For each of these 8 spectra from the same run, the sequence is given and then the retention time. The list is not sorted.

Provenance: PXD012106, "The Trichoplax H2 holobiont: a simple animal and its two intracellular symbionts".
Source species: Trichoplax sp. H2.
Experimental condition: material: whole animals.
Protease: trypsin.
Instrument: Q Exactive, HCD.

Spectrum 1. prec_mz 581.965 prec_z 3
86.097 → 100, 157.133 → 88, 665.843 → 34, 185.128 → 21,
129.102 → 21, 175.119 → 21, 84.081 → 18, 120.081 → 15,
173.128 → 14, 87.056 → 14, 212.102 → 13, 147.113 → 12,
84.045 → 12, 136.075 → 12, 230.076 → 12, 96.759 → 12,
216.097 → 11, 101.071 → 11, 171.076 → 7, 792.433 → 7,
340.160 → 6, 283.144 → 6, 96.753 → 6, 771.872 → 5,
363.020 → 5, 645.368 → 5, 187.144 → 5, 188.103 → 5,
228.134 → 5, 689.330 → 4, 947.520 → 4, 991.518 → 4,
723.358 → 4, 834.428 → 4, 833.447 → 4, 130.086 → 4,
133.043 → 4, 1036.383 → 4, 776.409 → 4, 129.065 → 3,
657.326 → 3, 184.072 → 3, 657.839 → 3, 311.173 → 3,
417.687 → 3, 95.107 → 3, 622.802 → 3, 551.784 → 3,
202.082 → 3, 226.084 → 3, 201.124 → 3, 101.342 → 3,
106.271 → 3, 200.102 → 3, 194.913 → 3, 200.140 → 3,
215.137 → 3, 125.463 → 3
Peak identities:
y1: 175.119
y5: 645.368
y6: 792.433
y8: 991.518
y11++: 665.843
y12++: 723.358
b2: 185.128
y9-NH3++: 551.784
y11-NH3++: 657.326
y13-NH3++: 771.872
a2: 157.133
int(QA): 200.102
int(LN-CO): 200.140
int(ND-CO): 202.082
int(PN): 212.102
int(LN): 228.134
int(ND): 230.076
int(PNQ): 340.160
Q-NH3 immonium: 84.045
K-NH3 immonium: 84.081
L/I immonium: 86.097
N immonium: 87.056
Q immonium: 101.071
F immonium: 120.081
Rank 1: ALNDPNQAQFLNKDR (confidence 0.99)
RT (min): 112.7

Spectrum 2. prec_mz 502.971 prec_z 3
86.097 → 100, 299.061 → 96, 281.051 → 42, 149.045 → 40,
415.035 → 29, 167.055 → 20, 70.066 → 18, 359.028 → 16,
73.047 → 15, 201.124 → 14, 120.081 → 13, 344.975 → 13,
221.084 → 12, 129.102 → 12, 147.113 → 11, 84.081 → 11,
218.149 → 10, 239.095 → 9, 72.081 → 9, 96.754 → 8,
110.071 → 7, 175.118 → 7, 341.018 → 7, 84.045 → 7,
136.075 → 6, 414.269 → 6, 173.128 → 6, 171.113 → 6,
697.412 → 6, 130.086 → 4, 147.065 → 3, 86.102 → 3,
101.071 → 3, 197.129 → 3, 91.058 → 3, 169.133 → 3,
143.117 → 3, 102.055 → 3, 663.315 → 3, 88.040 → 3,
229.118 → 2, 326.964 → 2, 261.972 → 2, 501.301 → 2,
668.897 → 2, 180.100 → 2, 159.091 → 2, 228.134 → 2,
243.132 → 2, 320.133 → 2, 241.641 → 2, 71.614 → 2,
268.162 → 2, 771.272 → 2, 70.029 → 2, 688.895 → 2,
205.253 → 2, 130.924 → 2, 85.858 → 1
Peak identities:
y1: 147.113
y2: 218.149
y4: 414.269
y5: 501.301
y12++: 668.897
y13++: 697.412
b2: 171.113
b3: 268.162
y1-H2O: 129.102
y1-NH3: 130.086
y2-NH3: 201.124
y13-NH3++: 688.895
a2: 143.117
P immonium: 70.066
V immonium: 72.081
Q-NH3 immonium: 84.045
K-NH3 immonium: 84.081
L/I immonium: 86.097
D immonium: 88.040
Q immonium: 101.071
Rank 1: IGPIRDLQISPVAK (confidence 0.99)
RT (min): 187.1

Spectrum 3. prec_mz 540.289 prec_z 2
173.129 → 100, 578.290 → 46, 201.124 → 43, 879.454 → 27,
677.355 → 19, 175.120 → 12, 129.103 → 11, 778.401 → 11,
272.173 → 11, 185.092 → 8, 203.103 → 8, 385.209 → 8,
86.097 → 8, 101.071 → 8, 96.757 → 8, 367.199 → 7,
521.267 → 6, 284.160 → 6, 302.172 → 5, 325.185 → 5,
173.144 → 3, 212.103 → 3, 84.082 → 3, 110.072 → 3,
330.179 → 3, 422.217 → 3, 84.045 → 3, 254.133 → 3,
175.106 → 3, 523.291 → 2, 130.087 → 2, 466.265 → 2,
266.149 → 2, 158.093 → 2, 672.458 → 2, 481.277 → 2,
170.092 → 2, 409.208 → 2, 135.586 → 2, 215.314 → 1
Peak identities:
y1: 175.120
y5: 521.267
y6: 578.290
y7: 677.355
y8: 778.401
y9: 879.454
b2: 201.124
b3: 302.172
y1-NH3: 158.093
y7-H2O++: 330.179
b3-H2O: 284.160
b4-H2O: 385.209
a2: 173.129
int(TT-CO): 175.106
int(TT-H2O): 185.092
int(TT): 203.103
Rank 1: TVTTVGTSSAR (confidence 0.99)
RT (min): 47.2

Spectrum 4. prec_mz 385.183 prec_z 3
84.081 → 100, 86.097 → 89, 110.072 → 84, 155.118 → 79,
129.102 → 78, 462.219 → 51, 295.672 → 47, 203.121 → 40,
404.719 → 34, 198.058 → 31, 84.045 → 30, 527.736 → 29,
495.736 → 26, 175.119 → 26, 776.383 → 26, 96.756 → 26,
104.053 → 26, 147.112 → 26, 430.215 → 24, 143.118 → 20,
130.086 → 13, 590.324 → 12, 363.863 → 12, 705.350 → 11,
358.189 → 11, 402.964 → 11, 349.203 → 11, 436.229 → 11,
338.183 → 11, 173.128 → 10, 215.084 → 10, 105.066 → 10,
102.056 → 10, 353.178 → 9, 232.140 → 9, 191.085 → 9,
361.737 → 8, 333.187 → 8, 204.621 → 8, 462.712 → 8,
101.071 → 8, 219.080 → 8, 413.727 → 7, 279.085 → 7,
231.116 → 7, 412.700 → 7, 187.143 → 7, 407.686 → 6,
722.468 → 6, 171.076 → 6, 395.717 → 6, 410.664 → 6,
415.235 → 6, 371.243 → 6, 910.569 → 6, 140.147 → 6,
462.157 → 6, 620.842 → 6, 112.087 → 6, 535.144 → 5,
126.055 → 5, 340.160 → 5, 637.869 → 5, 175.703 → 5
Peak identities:
y1: 175.119
y2: 232.140
y3: 333.187
y5: 590.324
y6: 705.350
y6++: 353.178
y7: 776.383
y8++: 462.219
y9++: 527.736
b2: 231.116
y8-CH4SO++: 430.215
y9-CH4SO++: 495.736
a2: 203.121
E-H2O immonium: 84.045
K-NH3 immonium: 84.081
E immonium: 102.056
M immonium: 104.053
R-NH3 immonium: 112.087
Rank 1: VMM[Oxidation]ADKETGR (confidence 0.99)
RT (min): 36.5

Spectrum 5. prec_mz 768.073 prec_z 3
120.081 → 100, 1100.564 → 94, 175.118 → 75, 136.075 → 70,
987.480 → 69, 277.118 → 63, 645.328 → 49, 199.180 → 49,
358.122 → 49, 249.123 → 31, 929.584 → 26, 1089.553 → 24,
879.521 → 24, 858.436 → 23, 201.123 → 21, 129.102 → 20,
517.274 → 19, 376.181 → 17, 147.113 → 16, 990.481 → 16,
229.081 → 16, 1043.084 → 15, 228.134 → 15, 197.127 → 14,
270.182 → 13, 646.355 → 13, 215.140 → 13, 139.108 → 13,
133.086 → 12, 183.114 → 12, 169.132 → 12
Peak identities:
y1: 175.118
y4: 517.274
y5: 645.328
y7: 858.436
y8: 987.480
y9: 1100.564
b2: 277.118
b3: 376.181
b9: 990.481
b10: 1089.553
a2: 249.123
int(QV): 228.134
F immonium: 120.081
Rank 1: FEVNTSAIQVLIENVQNLDR (confidence 0.99)
RT (min): 411.1

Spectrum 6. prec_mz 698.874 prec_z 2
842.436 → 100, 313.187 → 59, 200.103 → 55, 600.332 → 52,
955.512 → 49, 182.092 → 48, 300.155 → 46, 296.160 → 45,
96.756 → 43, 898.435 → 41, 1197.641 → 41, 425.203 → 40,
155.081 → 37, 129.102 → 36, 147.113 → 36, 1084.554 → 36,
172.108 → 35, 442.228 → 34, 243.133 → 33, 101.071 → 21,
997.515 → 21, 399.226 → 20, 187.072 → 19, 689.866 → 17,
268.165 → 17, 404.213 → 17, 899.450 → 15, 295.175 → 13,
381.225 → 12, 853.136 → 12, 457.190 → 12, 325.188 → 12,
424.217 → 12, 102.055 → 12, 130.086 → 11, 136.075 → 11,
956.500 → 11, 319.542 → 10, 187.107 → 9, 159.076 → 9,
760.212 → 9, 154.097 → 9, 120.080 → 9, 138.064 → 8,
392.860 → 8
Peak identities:
y1: 147.113
y3: 404.213
y5: 600.332
y8: 842.436
y9: 955.512
y10: 1084.554
y11: 1197.641
b2: 200.103
b3: 313.187
b4: 442.228
y1-H2O: 129.102
y1-NH3: 130.086
b2-H2O: 182.092
b3-H2O: 295.175
b3-NH3: 296.160
b4-H2O: 424.217
b4-NH3: 425.203
a1: 101.071
a2: 172.108
precursor-H2O++: 689.866
int(IE): 243.133
int(ELG): 300.155
int(PVQ): 325.188
E immonium: 102.055
Rank 1: QAIELGANPVQEK (confidence 0.99)
RT (min): 141.7

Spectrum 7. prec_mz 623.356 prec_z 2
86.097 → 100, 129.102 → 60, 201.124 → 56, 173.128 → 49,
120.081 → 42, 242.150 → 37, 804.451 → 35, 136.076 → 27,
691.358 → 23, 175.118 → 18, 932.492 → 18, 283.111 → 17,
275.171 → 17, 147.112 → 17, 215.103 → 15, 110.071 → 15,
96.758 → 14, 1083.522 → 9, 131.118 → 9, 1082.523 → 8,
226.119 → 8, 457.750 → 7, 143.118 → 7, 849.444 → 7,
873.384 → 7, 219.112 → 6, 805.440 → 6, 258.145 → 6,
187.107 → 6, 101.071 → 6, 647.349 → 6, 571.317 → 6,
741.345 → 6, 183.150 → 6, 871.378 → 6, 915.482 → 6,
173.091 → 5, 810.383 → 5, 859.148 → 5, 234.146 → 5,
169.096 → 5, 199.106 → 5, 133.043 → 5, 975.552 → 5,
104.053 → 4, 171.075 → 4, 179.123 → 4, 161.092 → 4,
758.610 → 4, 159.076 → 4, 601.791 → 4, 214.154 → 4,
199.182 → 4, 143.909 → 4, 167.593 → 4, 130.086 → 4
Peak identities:
y1: 147.112
y2: 275.171
y6: 691.358
y7: 804.451
y8: 932.492
b2: 201.124
y1-H2O: 129.102
y1-NH3: 130.086
y2-NH3: 258.145
y8-NH3: 915.482
y8-H2O++: 457.750
y10-NH3++: 571.317
a2: 173.128
int(LQ-CO): 214.154
int(LQ): 242.150
L/I immonium: 86.097
Q immonium: 101.071
Rank 1: SLLQISETVQK (confidence 0.99)
RT (min): 173.9

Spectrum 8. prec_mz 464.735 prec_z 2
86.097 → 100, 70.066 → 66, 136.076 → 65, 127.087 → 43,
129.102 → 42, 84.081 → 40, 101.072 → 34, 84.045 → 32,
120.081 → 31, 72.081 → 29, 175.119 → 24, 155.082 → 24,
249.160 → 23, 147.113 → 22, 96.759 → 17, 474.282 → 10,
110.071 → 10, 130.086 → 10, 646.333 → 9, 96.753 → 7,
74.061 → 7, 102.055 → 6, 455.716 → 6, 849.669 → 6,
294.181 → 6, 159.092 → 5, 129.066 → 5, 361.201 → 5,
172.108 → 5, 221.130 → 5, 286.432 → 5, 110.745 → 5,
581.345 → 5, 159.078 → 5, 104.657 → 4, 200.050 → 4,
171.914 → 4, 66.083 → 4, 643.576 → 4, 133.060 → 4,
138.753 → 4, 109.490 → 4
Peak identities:
y1: 175.119
y2: 361.201
y3: 474.282
y5: 646.333
b2: 155.082
a2: 127.087
P immonium: 70.066
Q-NH3 immonium: 84.045
L/I immonium: 86.097
Q immonium: 101.072
W immonium: 159.092
Rank 1: GPQGDIWR (confidence 0.98)
RT (min): 95.7